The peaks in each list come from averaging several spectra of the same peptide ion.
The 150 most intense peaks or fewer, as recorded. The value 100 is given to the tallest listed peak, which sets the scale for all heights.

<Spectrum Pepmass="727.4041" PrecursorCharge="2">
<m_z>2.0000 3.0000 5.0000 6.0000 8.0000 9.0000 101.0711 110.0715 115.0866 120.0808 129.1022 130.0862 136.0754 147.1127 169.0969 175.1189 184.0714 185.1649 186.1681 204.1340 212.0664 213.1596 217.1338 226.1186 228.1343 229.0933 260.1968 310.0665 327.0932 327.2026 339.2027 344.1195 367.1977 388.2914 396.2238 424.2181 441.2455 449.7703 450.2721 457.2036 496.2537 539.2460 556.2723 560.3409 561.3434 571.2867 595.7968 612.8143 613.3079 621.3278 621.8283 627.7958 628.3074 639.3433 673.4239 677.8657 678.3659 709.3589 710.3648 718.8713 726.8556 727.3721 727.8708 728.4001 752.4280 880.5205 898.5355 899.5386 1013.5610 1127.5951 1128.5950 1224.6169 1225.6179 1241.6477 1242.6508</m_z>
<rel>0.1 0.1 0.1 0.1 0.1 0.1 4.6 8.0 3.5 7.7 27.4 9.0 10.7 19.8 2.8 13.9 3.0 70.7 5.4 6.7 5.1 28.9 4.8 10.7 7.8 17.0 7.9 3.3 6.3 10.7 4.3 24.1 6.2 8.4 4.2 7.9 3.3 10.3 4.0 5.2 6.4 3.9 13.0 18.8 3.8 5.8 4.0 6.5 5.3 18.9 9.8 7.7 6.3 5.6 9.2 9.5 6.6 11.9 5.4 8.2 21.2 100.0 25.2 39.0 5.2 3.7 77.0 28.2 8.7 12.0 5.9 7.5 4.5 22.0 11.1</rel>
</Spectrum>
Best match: VINNDPQIGDKLK (prob. 99%)
Modified residues: none
Calculated mass: 1452.7936 Da
Matched intensity: 64%
Backbone bonds with an ion: 10 of 12
Protein match: Glycogen phosphorylase (glgP, P0AC86)
Protein's organism: Escherichia coli
Peak assignments: 898.5355 [y8+] | 185.1649 [a2+] | 213.1596 [b2+] | 899.5386 [y8+ M+1] | 129.1022 [y1-H2O+] | 344.1195 [int NND] | 1241.6477 [y11+] | 147.1127 [y1+] | 621.3278 [y11++] | 560.3409 [y5+] | 229.0933 [int NN] | 556.2723 [b5+] | 1127.5951 [y10+] | 1242.6508 [y11+ M+1] | 226.1186 [int PQ] | 327.2026 [b3+] | 449.7703 [y8++] | 621.8283 [y11++ M+1] | 677.8657 [y12++] | 673.4239 [y6+] | 130.0862 [y1-NH3+] | 1013.5610 [y9+] | 388.2914 [y3+] | 424.2181 [b4-NH3+] | 260.1968 [y2+] | 228.1343 [int IN] | 1224.6169 [y11-NH3+] | 678.3659 [y12++ M+1] | 612.8143 [y11-NH3++] | 1128.5950 [y10+ M+1] | 639.3433 [int PQIGDK] | 186.1681 [a2+ M+1] | 613.3079 [y11-NH3++ M+1] | 457.2036 [int INND] | 101.0711 [imm(Q)] | 1225.6179 [y11-NH3+ M+1] | 339.2027 [int PQI] | 396.2238 [int PQIG] | 450.2721 [y8++ M+1] | 539.2460 [b5-NH3+] | 561.3434 [y5+ M+1] | 880.5205 [y8-H2O+] | 441.2455 [b4+]

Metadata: The sample is from Escherichia coli. Precursor fragmentation: HCD.